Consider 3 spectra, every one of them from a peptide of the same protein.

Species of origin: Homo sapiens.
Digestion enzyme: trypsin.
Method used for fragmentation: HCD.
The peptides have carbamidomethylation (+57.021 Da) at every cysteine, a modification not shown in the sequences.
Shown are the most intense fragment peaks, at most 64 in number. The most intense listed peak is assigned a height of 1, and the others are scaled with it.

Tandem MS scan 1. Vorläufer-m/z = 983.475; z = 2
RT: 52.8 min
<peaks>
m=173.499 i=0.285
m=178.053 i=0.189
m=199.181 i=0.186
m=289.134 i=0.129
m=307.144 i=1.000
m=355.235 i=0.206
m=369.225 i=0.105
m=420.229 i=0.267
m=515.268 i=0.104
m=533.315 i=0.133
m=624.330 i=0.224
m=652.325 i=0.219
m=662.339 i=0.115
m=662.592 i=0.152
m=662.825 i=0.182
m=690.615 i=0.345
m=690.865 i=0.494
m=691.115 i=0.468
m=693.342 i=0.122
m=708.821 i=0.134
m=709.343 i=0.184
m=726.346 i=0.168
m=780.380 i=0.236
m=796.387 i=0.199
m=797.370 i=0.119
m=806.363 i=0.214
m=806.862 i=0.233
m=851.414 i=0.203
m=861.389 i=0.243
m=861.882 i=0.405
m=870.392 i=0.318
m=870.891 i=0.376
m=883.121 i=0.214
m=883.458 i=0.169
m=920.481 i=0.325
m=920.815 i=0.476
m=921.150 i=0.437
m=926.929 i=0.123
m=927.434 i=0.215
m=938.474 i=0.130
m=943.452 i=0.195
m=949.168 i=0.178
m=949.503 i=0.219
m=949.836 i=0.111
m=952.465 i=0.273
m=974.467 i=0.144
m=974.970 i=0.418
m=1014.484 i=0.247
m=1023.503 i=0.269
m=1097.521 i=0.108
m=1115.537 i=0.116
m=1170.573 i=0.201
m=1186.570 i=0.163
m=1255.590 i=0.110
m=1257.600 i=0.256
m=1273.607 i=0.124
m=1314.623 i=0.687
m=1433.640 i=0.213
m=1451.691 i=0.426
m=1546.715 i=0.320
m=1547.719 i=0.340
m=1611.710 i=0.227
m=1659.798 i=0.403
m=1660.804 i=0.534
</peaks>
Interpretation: IIQCHGSFATASCLICK
Conf.: 99%
Labelled peaks:
199.181: a2
289.134: y2-H2O
307.144: y2
355.235: b3
420.229: y3
515.268: b4
533.315: y4
624.330: a5
652.325: b5
693.342: y5
709.343: b6
726.346: y13++
780.380: y6
796.387: b7
806.363: y14++
806.862: y14++ iso1
851.414: y7
861.389: y15-H2O++
861.882: y15-NH3++
870.392: y15++
870.891: y15++ iso1
926.929: y16++
927.434: y16++ iso1
943.452: b8
952.465: y8
974.467: precursor-H2O++
974.970: precursor-NH3++
1014.484: b9
1023.503: y9
1097.521: b10-H2O
1115.537: b10
1170.573: y10
1186.570: b11
1255.590: b12-H2O
1257.600: y11
1273.607: b12
1314.623: y12
1433.640: b13
1451.691: y13
1546.715: b14
1547.719: b14 iso1
1611.710: y14
1659.798: b15
1660.804: b15 iso1

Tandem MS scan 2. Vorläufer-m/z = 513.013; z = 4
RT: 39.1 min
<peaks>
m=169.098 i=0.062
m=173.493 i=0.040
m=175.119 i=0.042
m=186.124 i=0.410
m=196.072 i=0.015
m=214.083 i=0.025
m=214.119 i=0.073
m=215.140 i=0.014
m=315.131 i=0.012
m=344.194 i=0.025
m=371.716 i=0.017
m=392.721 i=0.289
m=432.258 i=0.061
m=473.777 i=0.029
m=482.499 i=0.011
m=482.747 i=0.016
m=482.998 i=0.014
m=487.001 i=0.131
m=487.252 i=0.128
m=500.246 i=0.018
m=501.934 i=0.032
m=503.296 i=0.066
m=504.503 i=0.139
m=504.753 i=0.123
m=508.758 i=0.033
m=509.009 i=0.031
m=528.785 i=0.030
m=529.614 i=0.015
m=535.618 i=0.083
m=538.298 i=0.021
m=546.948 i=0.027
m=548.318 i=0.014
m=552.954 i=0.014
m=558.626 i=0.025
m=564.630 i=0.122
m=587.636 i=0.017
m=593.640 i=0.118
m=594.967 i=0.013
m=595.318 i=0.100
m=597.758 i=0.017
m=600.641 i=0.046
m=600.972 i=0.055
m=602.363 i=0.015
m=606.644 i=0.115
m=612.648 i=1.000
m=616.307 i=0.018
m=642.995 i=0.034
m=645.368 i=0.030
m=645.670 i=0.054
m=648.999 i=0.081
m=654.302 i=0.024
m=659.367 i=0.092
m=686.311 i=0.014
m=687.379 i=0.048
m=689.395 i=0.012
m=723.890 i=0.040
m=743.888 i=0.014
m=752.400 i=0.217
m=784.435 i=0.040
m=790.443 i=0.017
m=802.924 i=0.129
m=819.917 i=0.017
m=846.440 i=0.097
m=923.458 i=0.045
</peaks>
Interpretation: NVGSSTGEKNERTSVAGTVR
Conf.: 99%
Labelled peaks:
175.119: y1
186.124: a2
214.119: b2
432.258: y4
473.777: y9++
501.934: y14+++
503.296: y5
508.758: precursor-NH3++++
509.009: precursor-NH3++++ iso1
535.618: y15+++
538.298: y10++
564.630: y16+++
593.640: y17+++
595.318: y11++
602.363: y6
612.648: y18+++
645.670: y19+++
659.367: y12++
689.395: y7
723.890: y13++
743.888: y14-NH3++
752.400: y14++
790.443: y8
802.924: y15++
846.440: y16++

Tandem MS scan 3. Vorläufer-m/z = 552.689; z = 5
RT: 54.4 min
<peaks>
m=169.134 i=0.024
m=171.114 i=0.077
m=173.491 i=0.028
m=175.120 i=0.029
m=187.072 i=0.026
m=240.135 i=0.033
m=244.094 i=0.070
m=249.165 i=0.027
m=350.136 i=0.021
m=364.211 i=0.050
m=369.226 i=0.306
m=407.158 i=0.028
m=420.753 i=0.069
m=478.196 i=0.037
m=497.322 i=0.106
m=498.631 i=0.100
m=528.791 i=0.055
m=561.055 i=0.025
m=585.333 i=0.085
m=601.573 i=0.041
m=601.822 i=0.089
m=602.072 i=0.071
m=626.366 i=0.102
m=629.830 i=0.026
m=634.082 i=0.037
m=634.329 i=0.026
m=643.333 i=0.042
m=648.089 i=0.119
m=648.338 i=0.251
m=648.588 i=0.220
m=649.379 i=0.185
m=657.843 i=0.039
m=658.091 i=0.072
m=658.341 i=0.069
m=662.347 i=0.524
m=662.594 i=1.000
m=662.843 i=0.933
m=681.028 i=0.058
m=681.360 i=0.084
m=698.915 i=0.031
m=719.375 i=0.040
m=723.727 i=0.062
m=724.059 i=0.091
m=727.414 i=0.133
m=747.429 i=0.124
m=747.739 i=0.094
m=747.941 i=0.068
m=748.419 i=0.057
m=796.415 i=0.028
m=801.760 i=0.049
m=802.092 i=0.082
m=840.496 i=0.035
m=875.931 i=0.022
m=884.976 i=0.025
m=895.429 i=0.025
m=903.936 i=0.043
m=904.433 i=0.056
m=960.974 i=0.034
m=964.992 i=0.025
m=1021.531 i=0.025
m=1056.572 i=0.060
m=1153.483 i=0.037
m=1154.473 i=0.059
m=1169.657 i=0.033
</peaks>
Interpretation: LGGEYAKLCCNPVKLSEITEKPPR
Conf.: 99%
Labelled peaks:
171.114: b2
175.120: y1
244.094: int. GGE
249.165: y4++
350.136: int. GEY
364.211: y6++
369.226: y3
407.158: int. GGEY
420.753: y7++
497.322: y4
498.631: y13+++
528.791: y9++
585.333: y10++
626.366: y5
643.333: y16+++
649.379: y11++
681.028: y17+++
681.360: y17+++ iso1
698.915: y12++
719.375: b7
723.727: y18+++
724.059: y18+++ iso1
727.414: y6
801.760: y20+++
802.092: y20+++ iso1
840.496: y7
1056.572: y9
1169.657: y10

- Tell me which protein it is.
  NAD-dependent protein deacetylase sirtuin-1 (SIRT1, Q96EB6).

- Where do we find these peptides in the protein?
  IIQCHGSFATASCLICK (359-375), LGGEYAKLCCNPVKLSEITEKPPR (493-516), NVGSSTGEKNERTSVAGTVR (602-621).

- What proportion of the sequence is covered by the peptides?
  8% of the sequence (61 out of 747 residues).